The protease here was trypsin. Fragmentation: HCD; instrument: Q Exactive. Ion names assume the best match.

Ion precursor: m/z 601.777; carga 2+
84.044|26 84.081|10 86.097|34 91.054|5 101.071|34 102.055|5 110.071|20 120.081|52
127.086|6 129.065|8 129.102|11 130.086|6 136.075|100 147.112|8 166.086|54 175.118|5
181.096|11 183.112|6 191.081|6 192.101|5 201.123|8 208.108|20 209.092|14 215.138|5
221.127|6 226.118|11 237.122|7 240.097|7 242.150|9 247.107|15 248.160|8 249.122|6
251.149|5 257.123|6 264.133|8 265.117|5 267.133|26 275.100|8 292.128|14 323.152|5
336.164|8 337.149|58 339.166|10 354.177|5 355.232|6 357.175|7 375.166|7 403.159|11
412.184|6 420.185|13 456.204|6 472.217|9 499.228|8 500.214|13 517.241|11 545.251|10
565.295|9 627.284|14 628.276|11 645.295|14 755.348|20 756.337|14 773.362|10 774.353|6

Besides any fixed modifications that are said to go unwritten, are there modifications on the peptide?
No reportable modification.

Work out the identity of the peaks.
166.086 [y1] | 267.133 [y2] | 226.118 [b2] | 354.177 [b3] | 517.241 [b4] | 645.295 [b5] | 773.362 [b6] | 249.122 [y2-H2O] | 412.184 [y3-H2O] | 208.108 [b2-H2O] | 209.092 [b2-NH3] | 336.164 [b3-H2O] | 337.149 [b3-NH3] | 499.228 [b4-H2O] | 500.214 [b4-NH3] | 627.284 [b5-H2O] | 628.276 [b5-NH3] | 755.348 [b6-H2O] | 756.337 [b6-NH3] | 101.071 [a1] | 237.122 [internal YT-CO] | 247.107 [internal YT-H2O] | 257.123 [internal QQ] | 264.133 [internal QY-CO] | 265.117 [internal YT] | 292.128 [internal QY] | 420.185 [internal QYQ] | 84.044 [imm(Q-NH3)] | 120.081 [imm(F)] | 136.075 [imm(Y)]

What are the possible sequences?
QPQYQQYTF
Certainty: 99%
Other possibilities: none close

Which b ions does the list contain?
b2, b3, b4, b5 and b6.

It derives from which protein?
Statherin (STATH, P02808), residues 54 to 62.

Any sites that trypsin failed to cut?
None.